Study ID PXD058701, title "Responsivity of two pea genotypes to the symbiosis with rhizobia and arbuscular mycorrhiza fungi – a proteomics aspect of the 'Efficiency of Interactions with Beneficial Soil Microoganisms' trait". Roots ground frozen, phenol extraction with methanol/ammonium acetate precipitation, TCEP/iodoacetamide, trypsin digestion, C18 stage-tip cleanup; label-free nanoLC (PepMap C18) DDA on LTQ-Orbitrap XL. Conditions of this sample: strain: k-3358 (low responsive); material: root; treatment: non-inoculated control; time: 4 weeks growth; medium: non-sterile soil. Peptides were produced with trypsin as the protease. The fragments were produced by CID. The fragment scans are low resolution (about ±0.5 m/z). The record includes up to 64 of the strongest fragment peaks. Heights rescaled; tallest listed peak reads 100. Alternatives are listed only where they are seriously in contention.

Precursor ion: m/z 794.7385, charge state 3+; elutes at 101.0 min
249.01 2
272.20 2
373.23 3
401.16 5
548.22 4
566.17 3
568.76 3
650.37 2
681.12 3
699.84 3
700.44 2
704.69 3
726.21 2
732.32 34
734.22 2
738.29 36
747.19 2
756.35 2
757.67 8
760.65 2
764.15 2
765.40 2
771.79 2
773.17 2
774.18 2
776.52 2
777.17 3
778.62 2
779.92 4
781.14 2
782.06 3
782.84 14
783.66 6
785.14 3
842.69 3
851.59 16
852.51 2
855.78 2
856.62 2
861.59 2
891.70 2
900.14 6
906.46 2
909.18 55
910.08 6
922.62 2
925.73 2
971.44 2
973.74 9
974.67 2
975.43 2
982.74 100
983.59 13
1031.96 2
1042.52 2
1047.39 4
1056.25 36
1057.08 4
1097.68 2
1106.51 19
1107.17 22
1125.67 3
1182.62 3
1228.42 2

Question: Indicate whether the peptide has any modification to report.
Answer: No reportable modification.

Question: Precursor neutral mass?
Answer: With 1.00728 as the proton mass, (m/z − 1.00728) × 3 = 2381.194 Da.

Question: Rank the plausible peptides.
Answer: GITFFDTSDVYAAHVNEVLVGK
Estimated probability: 99%

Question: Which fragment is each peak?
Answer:
  982.74 y18²⁺
  909.18 y17²⁺
  738.29 y20³⁺
  1056.25 y19²⁺
  1106.51 y20²⁺
  851.59 y16²⁺
  973.74 y18-H2O²⁺ or y18-NH3²⁺
  401.16 b4-H2O
  548.22 b5-H2O
  681.12 b6
  566.17 b5
  699.84 y13²⁺
  568.76 y11²⁺
  272.20 b3

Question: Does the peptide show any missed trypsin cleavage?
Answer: No, none.

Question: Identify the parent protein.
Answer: Palmitoyltransferase akr1 (KIW84_030339, A0A9D4XPC9, Pisum sativum), residues 75 to 96.

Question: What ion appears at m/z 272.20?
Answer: m/z 272.20, ion b3, the first 3 residues (GIT), charge 1+.